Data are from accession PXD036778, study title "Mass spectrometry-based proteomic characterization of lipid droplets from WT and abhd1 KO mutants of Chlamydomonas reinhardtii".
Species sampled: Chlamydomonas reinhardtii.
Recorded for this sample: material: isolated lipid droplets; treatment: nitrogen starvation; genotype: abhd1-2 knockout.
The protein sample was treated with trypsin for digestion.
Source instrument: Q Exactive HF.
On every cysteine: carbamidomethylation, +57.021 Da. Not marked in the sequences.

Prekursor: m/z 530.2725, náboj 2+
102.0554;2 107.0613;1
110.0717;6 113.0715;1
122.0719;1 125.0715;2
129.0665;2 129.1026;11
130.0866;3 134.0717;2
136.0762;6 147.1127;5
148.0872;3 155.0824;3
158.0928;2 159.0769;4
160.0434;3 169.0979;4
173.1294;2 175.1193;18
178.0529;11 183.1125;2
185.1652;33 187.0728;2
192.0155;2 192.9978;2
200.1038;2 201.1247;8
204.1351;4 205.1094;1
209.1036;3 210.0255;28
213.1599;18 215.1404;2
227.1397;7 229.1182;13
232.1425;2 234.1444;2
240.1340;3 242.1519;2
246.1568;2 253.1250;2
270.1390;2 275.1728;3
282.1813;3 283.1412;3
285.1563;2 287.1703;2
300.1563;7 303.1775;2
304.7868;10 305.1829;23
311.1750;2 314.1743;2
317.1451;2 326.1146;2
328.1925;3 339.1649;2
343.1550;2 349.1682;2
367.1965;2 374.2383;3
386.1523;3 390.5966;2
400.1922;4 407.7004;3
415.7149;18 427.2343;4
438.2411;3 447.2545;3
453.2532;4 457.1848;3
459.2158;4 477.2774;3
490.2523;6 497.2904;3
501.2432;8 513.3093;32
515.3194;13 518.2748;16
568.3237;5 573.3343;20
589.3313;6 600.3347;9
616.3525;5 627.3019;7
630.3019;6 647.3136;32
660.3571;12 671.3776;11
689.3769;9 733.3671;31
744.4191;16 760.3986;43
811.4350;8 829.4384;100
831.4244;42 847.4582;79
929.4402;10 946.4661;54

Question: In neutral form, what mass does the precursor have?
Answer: First m/z − 1.00728, then × 2: 1058.530 Da.

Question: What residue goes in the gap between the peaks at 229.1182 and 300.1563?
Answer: The step is 71.0381; alanine (A) has residue mass 71.0371 and matches it.

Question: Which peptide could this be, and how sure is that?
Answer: {"IDALETNQR": "secure"}

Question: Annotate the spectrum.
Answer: y1 = 175.12, y2 = 303.18, y4 = 518.27, y5 = 647.31, y6 = 760.40, y7 = 831.42, y8 = 946.47, b2 = 229.12, b3 = 300.16, y1-NH3 = 158.09, y3-NH3 = 400.19, y4-NH3 = 501.24, y7-NH3 2+ = 407.70, y8-NH3 = 929.44, a2 = 201.12, internal ALE = 314.17, imm E = 102.06

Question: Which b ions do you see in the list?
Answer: b2 and b3.

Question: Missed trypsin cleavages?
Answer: None present.

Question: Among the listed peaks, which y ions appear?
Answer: y1, y2, y4, y5, y6, y7 and y8.

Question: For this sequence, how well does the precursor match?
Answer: Referenced to the computed m/z of 530.2751, the error is -4.9 ppm.